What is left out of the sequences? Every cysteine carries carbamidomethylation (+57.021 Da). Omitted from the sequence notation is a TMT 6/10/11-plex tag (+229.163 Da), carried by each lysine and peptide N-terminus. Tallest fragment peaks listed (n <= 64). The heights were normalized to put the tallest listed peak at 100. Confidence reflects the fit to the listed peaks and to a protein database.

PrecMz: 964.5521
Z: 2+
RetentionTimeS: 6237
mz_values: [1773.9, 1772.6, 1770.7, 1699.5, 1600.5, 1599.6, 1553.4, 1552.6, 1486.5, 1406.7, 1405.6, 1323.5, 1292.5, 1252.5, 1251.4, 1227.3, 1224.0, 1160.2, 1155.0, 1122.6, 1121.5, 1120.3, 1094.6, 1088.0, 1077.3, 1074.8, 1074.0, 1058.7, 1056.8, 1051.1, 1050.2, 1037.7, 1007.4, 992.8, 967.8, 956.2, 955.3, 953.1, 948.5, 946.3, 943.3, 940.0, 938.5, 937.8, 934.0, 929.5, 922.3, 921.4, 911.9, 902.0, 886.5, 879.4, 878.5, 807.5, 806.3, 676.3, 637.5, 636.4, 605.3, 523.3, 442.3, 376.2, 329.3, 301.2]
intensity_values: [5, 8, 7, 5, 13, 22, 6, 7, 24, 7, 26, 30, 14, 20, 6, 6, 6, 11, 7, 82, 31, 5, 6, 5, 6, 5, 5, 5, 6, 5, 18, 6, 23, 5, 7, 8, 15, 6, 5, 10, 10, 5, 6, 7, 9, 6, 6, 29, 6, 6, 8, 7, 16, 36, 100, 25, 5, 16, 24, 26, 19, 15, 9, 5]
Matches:
* VIYAMAEDGLLFK (0.99)
PTMs: only the fixed ones
Molecular formula: C85[13C]8H148N16[15N]2O23S
Calculated mass: 1927.0895 Da
Explained intensity: 71%
Cleavages seen: 11 of 12
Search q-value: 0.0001
Measured neutral mass: 1927.090 Da
Peak annotations: a1 = 301.2, b1 = 329.3, y1 = 376.2, b2 = 442.3, y2 = 523.3, b3 = 605.3, y3 = 636.4, y3 isotope = 637.5, b4 = 676.3, y5 = 806.3, b6 = 878.5, b6 isotope = 879.4, y6 = 921.4, y6 isotope = 922.3, prec-H2O++ = 955.3, b7 = 1007.4, y7 = 1050.2, y7 isotope = 1051.1, y8 = 1121.5, b8 = 1122.6, y9 = 1252.5, b10 = 1292.5, y10 = 1323.5, b11 = 1405.6, b11 isotope = 1406.7, y11 = 1486.5, b12 = 1552.6, y12 = 1599.6, y12 isotope = 1600.5

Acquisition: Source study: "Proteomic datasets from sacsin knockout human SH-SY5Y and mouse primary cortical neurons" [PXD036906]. The sample is from Mus musculus. Proteolysis was carried out with trypsin. Dissociation method: CID. Fragment masses are of low resolution, good to about 0.5 m/z.